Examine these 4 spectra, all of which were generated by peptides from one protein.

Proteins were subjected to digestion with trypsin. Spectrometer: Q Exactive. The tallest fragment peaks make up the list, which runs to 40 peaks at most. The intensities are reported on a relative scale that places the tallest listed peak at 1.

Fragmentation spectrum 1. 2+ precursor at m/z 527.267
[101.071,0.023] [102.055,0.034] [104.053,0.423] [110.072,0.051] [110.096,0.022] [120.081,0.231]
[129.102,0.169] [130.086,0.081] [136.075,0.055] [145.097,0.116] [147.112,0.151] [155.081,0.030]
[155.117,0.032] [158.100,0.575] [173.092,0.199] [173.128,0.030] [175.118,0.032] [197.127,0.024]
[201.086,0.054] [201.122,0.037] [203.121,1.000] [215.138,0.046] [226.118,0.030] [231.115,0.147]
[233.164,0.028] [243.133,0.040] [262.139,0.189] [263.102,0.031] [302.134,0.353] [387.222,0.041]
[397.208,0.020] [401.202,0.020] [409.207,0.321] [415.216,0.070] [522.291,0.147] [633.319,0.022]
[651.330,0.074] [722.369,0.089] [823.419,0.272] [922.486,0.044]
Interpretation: MVTAEIFDK 0.99
Assignments:
203.121 a2
104.053 imm M
302.134 internal TAE
409.207 y3
823.419 y7
120.081 imm F
173.092 internal TA
262.139 y2
129.102 y1-H2O
147.112 y1
231.115 b2
522.291 y4
145.097 internal TA-CO
722.369 y6
130.086 y1-NH3
651.330 y5
415.216 internal TAEI
201.086 internal AE
215.138 internal EI-CO
922.486 y8
243.133 internal EI
201.122 internal VT
102.055 imm E
263.102 internal FD
155.081 internal TA-H2O
173.128 internal VT-CO
633.319 y5-H2O
401.202 internal VTAE

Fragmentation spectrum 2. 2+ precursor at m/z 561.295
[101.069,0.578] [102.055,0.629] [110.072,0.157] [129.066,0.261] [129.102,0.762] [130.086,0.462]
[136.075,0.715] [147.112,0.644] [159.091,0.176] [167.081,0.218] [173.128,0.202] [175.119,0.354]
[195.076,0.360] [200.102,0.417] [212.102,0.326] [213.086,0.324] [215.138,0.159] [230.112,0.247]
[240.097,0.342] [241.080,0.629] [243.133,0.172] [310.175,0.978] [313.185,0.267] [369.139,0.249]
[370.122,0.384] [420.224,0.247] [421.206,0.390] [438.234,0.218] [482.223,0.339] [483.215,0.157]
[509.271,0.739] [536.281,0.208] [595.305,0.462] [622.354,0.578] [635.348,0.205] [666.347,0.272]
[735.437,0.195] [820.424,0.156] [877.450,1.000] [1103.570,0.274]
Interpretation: QEELLAQYK 0.99
Assignments:
310.175 y2
129.102 y1-H2O
509.271 y4
136.075 imm Y
147.112 y1
102.055 imm E
241.080 b2-NH3
101.069 a1
622.354 y5
595.305 b5-H2O
130.086 y1-NH3
200.102 internal AQ
421.206 y3-NH3
370.122 b3-NH3
240.097 b2-H2O
482.223 b4-H2O
666.347 b6-H2O
313.185 internal LAQ
369.139 b3-H2O
420.224 y3-H2O
230.112 a2
438.234 y3
735.437 y6
243.133 internal EL
215.138 internal EL-CO

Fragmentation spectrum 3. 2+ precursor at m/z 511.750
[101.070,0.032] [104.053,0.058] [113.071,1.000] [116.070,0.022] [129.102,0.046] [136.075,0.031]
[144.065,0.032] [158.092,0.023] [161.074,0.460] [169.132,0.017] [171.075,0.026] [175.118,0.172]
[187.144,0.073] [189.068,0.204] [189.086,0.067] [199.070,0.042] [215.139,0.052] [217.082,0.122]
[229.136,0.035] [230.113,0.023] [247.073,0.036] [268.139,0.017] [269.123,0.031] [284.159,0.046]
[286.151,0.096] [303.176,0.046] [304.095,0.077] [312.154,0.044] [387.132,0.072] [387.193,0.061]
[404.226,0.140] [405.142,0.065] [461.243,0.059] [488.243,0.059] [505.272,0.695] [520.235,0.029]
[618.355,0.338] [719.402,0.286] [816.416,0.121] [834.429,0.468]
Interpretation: GMDTITTQR 0.99
Assignments:
505.272 y4
834.429 y7
161.074 a2
618.355 y5
719.402 y6
189.068 b2
175.118 y1
404.226 y3
217.082 internal DT
816.416 y7-H2O
286.151 y2-NH3
304.095 b3
187.144 internal TI-CO
387.132 b4-H2O
189.086 internal DT-CO
405.142 b4
387.193 y3-NH3
488.243 y4-NH3
104.053 imm M
215.139 internal TI
303.176 y2
199.070 internal DT-H2O
247.073 internal MD
101.070 imm Q
158.092 y1-NH3
230.113 internal TQ

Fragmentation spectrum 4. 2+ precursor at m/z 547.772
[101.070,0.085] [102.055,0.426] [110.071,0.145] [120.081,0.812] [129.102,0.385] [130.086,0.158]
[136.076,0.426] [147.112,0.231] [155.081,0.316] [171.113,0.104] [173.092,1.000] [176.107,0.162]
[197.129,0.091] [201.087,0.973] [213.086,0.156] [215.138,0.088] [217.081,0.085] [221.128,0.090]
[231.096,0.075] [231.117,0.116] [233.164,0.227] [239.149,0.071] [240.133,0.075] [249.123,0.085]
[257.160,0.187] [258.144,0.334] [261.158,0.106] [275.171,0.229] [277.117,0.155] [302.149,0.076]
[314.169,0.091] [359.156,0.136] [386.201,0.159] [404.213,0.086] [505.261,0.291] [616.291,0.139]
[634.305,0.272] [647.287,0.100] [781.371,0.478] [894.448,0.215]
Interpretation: AELFETEQK 0.99
Assignments:
173.092 a2
201.087 b2
120.081 imm F
781.371 y6
102.055 imm E
129.102 y1-H2O
258.144 y2-NH3
505.261 y4
634.305 y5
147.112 y1
275.171 y2
233.164 internal LF-CO
894.448 y7
257.160 y2-H2O
386.201 y3-H2O
130.086 y1-NH3
213.086 internal ET-H2O
277.117 internal FE
616.291 y5-H2O
359.156 internal TEQ
261.158 internal LF
314.169 b3
404.213 y3
249.123 internal FE-CO
101.070 imm Q
231.096 internal ET

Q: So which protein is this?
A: C4-type zinc ribbon domain-containing protein (HMPREF9195_02183, A0AA87NQI1, Treponema medium).

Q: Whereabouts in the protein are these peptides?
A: MVTAEIFDK (1-9), QEELLAQYK (37-45), AELFETEQK (67-75), GMDTITTQR (82-90).

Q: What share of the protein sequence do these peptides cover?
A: Residue count: 36 covered of 274 total (13%).